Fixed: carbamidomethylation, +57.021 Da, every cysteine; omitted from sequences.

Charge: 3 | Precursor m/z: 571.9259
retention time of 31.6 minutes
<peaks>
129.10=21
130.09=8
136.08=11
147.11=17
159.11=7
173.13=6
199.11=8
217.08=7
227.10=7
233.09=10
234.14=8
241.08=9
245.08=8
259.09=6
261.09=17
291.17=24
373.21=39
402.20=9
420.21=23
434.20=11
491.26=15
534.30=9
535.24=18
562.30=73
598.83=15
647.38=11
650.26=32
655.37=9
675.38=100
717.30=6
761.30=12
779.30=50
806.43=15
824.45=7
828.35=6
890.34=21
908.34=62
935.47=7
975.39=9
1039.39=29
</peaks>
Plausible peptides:
* KGAYAAIMEEDDEGSK, 99%
Elemental formula: C71H112N18O29S | Calculated mass: 1712.7563 Da | Cleavages seen: 11 of 15 | Observed mass: 1712.756 Da
Fragment assignments: 675.38 b7 | 562.30 b6 | 908.34 y8 | 779.30 y7 | 650.26 y6 | 1039.39 y9 | 291.17 y3 | 420.21 y4 | 890.34 y8-H2O | 129.10 y1-H2O | 535.24 y5 | 147.11 y1 | 261.09 int. ME | 806.43 b8 | 491.26 b5 | 761.30 y7-H2O | 647.38 a7 | 136.08 imm(Y) | 233.09 int. ME-CO | 241.08 int. EE-H2O | 534.30 a6 | 402.20 y4-H2O | 234.14 y2 | 130.09 y1-NH3 | 245.08 int. ED | 217.08 int. ED-CO | 935.47 b9 | 259.09 int. EE

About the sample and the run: Source organism: Homo sapiens. Conditions of this sample: strain: K562; treatment: none (nuclear proteome); extract: nuclear extract, FASP digest; method: label-free, SAX fractionation; fraction: SAX pH 3. Cleavage enzyme: trypsin. The fragments were produced by HCD.